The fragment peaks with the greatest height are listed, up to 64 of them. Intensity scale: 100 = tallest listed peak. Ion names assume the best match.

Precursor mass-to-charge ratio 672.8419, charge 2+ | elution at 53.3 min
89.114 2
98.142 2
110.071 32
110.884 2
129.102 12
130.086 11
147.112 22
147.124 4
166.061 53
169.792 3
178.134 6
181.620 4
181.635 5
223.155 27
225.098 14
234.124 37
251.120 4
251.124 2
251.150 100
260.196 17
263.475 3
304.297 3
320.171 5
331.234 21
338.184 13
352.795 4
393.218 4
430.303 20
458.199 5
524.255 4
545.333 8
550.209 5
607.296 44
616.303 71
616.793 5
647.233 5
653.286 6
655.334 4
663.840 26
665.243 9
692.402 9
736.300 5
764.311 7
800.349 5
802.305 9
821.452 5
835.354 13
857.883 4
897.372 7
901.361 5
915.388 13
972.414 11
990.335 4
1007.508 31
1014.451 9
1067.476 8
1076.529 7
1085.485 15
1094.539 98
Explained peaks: {"imm H": 110.07, "y1-H2O": 129.10, "y1-NH3": 130.09, "y1": 147.11, "a2": 223.16, "int. HS": 225.10, "b2": 251.15, "y2": 260.20, "b3-H2O": 320.17, "y3": 331.23, "b3": 338.18, "y4": 430.30, "b8++": 458.20, "b5": 524.26, "y5": 545.33, "y11-H2O++": 607.30, "y11++": 616.30, "b6": 653.29, "p-H2O++": 663.84, "y6": 692.40, "b7": 800.35, "y7": 821.45, "b8-H2O": 897.37, "b8": 915.39, "y9": 1007.51, "b9": 1014.45, "b10-H2O": 1067.48, "y10-H2O": 1076.53, "b10": 1085.49, "y10": 1094.54}
Best candidate: IHSGEEFDVALK, 0.99
PTMs: none; Precursor error: -2.1 ppm; Backbone bonds with an ion: 10 of 11; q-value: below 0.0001; Protein: Thioredoxin-like protein CDSP32, chloroplastic (CDSP32, Q9SGS4); Location: 78-89; Neutral mass: 1343.669 Da; Order taken from the database: G4-E5

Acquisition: The sample comes from Arabidopsis thaliana. The sample: genotype: DCS1 overexpression (YFP tag); treatment: immunoprecipitation bait DCS1 (YFP tag). The proteins had been digested by trypsin. Mass spectrometer Orbitrap Fusion, fragmentation HCD.